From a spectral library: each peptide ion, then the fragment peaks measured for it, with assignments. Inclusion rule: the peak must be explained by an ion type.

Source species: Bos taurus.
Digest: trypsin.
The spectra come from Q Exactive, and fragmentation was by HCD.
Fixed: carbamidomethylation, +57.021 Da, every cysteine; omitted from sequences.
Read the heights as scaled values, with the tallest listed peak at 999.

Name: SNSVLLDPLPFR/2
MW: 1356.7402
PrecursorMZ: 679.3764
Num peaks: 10
202.083 176 b2
271.104 234 b3-H2O
289.116 138 b3
370.172 150 b4-H2O
419.240 121 y3
629.378 999 y5
744.404 205 y6
857.492 420 y7
970.573 366 y8
1069.646 112 y9
Estimated confidence: 99%